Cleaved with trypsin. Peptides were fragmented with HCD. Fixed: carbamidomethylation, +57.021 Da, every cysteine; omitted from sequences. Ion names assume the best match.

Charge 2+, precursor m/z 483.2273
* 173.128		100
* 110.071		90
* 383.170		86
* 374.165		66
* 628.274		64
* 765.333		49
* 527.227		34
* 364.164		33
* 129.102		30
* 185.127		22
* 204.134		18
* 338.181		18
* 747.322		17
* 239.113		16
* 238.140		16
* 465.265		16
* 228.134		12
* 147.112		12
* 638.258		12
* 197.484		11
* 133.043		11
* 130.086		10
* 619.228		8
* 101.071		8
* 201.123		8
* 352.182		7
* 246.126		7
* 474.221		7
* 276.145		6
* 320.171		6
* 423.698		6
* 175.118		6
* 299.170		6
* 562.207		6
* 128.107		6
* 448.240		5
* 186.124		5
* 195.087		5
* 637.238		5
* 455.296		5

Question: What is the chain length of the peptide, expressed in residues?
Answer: 8 residues in total.

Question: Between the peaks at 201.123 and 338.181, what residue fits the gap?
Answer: The spacing comes out at 137.058. That corresponds to histidine (H), residue mass 137.059.

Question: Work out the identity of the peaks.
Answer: H immonium (110.071), y1-H2O (129.102), y1-NH3 (130.086), C(cam) immonium (133.043), y1 (147.112), a2 (173.128), y2-H2O (186.124), b2 (201.123), y2 (204.134), int. HT (239.113), b3-H2O (320.171), b3 (338.181), y3 (364.164), y6-H2O^2 (374.165), y6^2 (383.170), y7-H2O^2 (423.698), precursor-H2O^2 (474.221), y4 (527.227), int. HTYC (562.207), y5 (628.274), y6-H2O (747.322), y6 (765.333)

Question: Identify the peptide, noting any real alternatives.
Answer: TVHTYCGK [firm, 99%]